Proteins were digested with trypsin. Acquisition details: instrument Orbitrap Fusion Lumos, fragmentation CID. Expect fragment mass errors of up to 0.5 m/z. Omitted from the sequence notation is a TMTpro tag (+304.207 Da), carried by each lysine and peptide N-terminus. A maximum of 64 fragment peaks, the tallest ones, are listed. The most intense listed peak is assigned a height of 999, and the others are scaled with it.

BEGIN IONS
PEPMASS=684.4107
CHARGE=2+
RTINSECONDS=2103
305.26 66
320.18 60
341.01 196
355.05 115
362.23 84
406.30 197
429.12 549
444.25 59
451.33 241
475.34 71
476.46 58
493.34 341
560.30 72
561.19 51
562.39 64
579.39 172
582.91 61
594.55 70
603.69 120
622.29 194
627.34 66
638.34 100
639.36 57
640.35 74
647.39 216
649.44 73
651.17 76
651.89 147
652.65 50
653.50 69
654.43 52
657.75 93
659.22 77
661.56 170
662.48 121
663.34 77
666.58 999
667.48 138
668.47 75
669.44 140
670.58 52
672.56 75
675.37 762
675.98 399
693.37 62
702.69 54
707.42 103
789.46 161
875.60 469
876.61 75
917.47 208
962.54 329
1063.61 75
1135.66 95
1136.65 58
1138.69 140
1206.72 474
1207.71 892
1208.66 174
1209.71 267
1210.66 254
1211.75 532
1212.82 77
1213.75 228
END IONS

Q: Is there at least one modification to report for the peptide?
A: No, nothing to report.

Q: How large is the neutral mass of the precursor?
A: First m/z − 1.00728, then × 2: 1366.807 Da.

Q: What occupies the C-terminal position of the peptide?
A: Lysine, symbol K.

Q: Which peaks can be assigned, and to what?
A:
b1	406.30
y1	451.33
b2-18	475.34
b2	493.34
y2	579.39
prec-18^2	675.37
y3	707.42
b5	789.46
y5	875.60
y5+i	876.61
b6	917.47
y6	962.54

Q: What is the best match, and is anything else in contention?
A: TSPAQQK
Conf.: probable

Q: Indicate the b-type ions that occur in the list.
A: b1, b2, b5 and b6.

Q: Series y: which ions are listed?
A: y1, y2, y3, y5 and y6.

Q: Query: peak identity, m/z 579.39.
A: The peak at m/z 579.39 is the ion y2, which here means the last 2 residues (QK), charge 1+.